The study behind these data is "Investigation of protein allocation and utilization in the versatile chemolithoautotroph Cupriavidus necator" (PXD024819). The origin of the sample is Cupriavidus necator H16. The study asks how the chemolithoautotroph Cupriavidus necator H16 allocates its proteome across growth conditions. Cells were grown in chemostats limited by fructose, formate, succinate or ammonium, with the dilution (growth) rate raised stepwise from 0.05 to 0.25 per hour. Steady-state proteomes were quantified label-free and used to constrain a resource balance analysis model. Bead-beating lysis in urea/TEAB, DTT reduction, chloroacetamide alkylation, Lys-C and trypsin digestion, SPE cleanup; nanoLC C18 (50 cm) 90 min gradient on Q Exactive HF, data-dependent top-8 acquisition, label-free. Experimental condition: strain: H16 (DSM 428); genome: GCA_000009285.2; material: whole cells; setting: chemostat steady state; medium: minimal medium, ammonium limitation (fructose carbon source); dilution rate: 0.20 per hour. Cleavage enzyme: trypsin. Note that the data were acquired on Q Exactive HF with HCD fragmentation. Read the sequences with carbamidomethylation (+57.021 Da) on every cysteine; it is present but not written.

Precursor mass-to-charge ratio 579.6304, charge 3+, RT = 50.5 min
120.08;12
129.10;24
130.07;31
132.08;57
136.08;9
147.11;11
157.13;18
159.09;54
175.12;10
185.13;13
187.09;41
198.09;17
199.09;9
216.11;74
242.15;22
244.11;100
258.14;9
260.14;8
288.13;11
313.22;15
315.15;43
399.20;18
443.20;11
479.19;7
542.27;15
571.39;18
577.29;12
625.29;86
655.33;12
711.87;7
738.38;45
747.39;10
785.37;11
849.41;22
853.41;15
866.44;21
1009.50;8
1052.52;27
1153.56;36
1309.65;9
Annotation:
  147.11 y1
  399.20 y3
  625.29 y5
  738.38 y6
  866.44 y7
  1052.52 y8
  1153.56 y9
  577.29 y9^2+
  1309.65 y11
  655.33 y11^2+
  711.87 y12^2+
  747.39 y13^2+
  244.11 b2
  315.15 b3
  129.10 y1-18
  849.41 y7-17
  216.11 a2
  157.13 internal AL-28
  185.13 internal AL
  242.15 internal QL
  258.14 internal GVT
  260.14 internal TW-28
  288.13 internal TW
  479.19 internal PEHD
  159.09 W immonium
Suggested sequence: GWALGVTWQLPEHDK (99%)
Modifications: none
Theoretical neutral mass: 1735.8682 Da
Bond coverage: 10 of 14
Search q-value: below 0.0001
Taxon: Cupriavidus necator